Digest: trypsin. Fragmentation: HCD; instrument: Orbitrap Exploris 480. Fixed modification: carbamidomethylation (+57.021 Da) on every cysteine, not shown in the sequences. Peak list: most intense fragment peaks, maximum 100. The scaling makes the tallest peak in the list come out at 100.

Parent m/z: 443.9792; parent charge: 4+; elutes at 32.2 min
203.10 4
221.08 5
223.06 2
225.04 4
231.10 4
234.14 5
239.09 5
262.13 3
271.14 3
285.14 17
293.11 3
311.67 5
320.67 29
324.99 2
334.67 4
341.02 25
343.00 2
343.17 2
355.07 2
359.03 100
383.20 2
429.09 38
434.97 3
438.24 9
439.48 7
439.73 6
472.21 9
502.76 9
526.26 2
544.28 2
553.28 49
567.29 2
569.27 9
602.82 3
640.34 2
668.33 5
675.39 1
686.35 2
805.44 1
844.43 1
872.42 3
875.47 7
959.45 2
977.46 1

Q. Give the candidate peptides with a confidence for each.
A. GEREPVTEAERVWSK [99%]

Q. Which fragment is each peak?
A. {"234.14": "y2", "675.39": "y5", "875.47": "y7", "438.24": "y7++", "502.76": "y8++", "553.28": "y9++", "602.82": "y10++", "343.17": "b3", "472.21": "b4", "569.27": "b5", "285.14": "b5++", "668.33": "b6", "334.67": "b6++", "544.28": "y9-H2O++", "640.34": "a6", "439.48": "precursor-H2O++++", "439.73": "precursor-NH3++++", "383.20": "int REP"}

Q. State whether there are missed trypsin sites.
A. Count: 2. Location: after R3 and R11.

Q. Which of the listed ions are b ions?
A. b3, b4, b5 and b6.

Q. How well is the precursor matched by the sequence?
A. Compared with the calculated m/z (443.9786), the error amounts to +1.3 ppm.